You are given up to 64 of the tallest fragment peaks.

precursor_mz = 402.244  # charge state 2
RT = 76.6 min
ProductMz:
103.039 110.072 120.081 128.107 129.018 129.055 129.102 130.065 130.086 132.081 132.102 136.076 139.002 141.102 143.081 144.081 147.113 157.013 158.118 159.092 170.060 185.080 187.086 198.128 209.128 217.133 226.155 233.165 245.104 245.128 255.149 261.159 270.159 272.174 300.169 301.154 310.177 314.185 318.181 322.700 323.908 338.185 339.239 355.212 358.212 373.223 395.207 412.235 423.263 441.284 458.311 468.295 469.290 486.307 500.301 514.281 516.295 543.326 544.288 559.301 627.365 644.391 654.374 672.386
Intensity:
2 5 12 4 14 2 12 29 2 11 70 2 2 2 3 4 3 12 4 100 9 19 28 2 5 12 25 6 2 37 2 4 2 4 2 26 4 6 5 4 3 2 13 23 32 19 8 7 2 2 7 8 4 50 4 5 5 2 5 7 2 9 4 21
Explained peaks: y1 147.113; y2 261.159; y3 318.181; b2 245.128; b3 373.223; b4 486.307; b5 543.326; b5^2 272.174; y1-18 129.102; y1-17 130.086; y3-17 301.154; b3-18 355.212; b4-18 468.295; b4-17 469.290; a2 217.133; a4 458.311
Top candidate: MIKIGNK
Est. probability: 0.85
Lower-ranked matches: anything else, probability 0.15
Elemental formula: C35H66N10O9S
Monoisotopic mass: 802.4735 Da
Share of listed intensity explained: 29%
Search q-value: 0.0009
Protein match: SD09246p (Q58CL3)
Residues: 1-7
Organism: Drosophila melanogaster
Measured neutral mass: 802.473 Da
Order not fixed by the main ion series: M1-I2

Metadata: The material is from Drosophila melanogaster. enzyme=trypsin. Which instrument and fragmentation? Q Exactive and HCD.